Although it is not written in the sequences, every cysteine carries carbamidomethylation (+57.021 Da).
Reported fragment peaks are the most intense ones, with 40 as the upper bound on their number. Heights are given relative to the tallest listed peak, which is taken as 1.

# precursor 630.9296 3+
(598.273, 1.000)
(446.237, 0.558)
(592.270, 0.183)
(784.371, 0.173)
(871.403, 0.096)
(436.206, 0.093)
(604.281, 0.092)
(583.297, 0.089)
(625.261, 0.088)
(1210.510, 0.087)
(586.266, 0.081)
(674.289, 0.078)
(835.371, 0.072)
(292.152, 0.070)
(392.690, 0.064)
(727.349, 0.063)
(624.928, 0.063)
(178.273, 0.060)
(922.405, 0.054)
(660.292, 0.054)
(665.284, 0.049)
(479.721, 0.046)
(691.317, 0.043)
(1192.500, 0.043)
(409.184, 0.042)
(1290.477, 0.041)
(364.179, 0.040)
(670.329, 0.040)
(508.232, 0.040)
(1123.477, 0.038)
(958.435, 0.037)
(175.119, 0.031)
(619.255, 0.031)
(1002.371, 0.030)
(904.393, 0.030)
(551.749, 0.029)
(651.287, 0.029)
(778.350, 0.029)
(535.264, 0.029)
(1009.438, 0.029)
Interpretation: NRTYSS[Phospho]SGSSGGSHPSSR (0.55) / NRTYS[Phospho]SSGSSGGSHPSSR (0.40)
The peaks do not settle the modification site.
Neutral mass: 1889.767 Da
Ions assigned for the leading candidate: 175.12 [y1]; 292.15 [y5²⁺]; 364.18 [y7²⁺]; 392.69 [y8²⁺]; 409.18 [int(SHPS)]; 436.21 [y9²⁺]; 446.24 [y4]; 479.72 [y10²⁺]; 508.23 [y11²⁺]; 535.26 [b4]; 551.75 [y12²⁺]; 583.30 [y5]; 598.27 [precursor-H3PO4³⁺]; 604.28 [b5-H2O]; 624.93 [precursor-H2O³⁺]; 625.26 [precursor-NH3³⁺]; 670.33 [y6]; 674.29 [b14-H3PO4²⁺]; 691.32 [b6-H3PO4]; 727.35 [y7]; 778.35 [b7-H3PO4]; 784.37 [y8]; 835.37 [b8-H3PO4]; 871.40 [y9]; 922.41 [b9-H3PO4]; 958.44 [y10]; 1002.37 [b9-H2O]; 1009.44 [b10-H3PO4]; 1123.48 [b12-H3PO4]; 1210.51 [b13-H3PO4]; 1290.48 [b13-H2O]

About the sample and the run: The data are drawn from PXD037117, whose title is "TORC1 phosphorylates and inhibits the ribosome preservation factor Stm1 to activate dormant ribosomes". The study covers Saccharomyces cerevisiae and Homo sapiens. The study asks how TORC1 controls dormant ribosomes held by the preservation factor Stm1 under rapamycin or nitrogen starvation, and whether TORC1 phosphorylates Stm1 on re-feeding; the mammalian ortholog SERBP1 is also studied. Sample details: extract: phosphopeptides (Fe(III)-IMAC enrichment). Data acquired on Orbitrap Fusion Lumos.